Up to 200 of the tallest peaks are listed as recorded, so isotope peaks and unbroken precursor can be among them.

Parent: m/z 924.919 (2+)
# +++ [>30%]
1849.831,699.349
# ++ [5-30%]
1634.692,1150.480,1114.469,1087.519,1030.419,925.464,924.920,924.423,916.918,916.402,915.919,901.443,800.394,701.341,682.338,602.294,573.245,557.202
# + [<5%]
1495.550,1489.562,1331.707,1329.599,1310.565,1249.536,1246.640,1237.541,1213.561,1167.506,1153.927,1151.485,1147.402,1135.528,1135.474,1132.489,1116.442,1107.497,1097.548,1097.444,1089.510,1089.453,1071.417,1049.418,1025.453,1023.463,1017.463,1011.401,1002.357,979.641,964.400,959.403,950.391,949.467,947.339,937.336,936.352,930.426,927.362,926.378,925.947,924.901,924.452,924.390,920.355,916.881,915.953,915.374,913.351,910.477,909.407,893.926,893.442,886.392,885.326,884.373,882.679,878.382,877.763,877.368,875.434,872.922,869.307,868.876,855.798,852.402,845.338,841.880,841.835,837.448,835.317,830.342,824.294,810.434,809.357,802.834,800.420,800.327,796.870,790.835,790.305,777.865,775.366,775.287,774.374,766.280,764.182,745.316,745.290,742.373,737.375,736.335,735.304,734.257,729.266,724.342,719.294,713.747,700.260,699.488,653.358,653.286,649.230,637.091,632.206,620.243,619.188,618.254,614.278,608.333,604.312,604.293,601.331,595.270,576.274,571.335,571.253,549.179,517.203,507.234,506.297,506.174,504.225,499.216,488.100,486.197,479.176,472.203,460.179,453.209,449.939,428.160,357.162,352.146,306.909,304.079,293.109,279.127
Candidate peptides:
1. LTC[Carbamidomethyl]ENGSWTTPPPTC[Carbamidomethyl]K - very likely, 90%
Modified residues: carbamidomethylation on C3 and carbamidomethylation on C15 | Calculated mass: 1847.8182 Da | Explained intensity: 30% | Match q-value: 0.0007 | Precursor neutral mass: 1847.823 Da | Order taken from the database: L1-T2, C3-N5, G6-S7, P12-K16
Assignments:
- 699.349: y6+
- 924.920: precursor++
- 1634.692: y14+
- 901.443: y8+
- 800.394: y7+
- 602.294: y5+
- 1150.480: b10+
- 1087.519: y9+
- 916.402: precursor-NH3++
- 1213.561: y11-H2O+
- 618.254: b5+
- 486.197: b4-H2O+
- 1151.485: b10+ 13C
- 357.162: b3-H2O+

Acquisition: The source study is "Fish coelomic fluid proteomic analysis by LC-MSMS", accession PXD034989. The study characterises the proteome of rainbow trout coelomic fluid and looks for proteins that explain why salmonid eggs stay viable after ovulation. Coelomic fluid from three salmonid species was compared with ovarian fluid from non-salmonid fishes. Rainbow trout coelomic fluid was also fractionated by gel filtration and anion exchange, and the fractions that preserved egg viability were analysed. The proteins had been digested by trypsin. The instrument was timsTOF Pro.